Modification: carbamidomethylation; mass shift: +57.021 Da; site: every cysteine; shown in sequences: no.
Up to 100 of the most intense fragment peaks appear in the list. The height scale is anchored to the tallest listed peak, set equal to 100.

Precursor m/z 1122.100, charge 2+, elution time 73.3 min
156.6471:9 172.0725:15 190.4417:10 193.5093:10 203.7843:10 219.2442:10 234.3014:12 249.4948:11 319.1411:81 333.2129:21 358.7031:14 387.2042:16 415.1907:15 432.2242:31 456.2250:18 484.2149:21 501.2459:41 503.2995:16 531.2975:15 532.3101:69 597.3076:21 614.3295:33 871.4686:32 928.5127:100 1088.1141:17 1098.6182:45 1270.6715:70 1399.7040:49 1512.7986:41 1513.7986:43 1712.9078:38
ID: GNFLVSLIEGDGIGPEIAQSVK
P(correct): 0.99
Other possibilities: none close
Modifications: none; Elemental formula: C100H163N25O33; Calculated monoisotopic mass: 2242.1845 Da; Matched intensity: 68%; Bonds covered: 11 of 21; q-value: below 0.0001; Protein match: Isocitrate dehydrogenase [NAD] subunit 2, mitochondrial (FUG_LOCUS187906, A0A2H3FRB4); Organism: Gibberella zeae; Observed mass: 2242.185 Da; Order not fixed by the main ion series: G1-N2, S6-L7, G10-D11, G12-I13, G14-I17, A18-Q19, S20-K22
What each peak is:
y9	928.51
b3	319.14
y13	1270.67
y5	532.31
y14	1399.70
y11	1098.62
y15 isotope	1513.80
y15	1512.80
y17	1712.91
b4	432.22
y3	333.21
a5	503.30
b2	172.07
b5	531.30

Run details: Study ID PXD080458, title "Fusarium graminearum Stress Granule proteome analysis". In terms of species, the sample is from Fusarium graminearum. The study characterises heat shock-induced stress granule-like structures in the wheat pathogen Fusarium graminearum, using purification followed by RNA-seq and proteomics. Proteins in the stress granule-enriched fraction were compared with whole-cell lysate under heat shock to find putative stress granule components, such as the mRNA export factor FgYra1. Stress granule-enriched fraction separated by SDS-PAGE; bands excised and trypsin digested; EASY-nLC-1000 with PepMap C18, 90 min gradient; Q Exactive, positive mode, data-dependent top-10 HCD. Experimental condition: extract: stress granule-enriched fraction. Protein digestion was performed with trypsin. Tandem mass spectra were obtained on Q Exactive.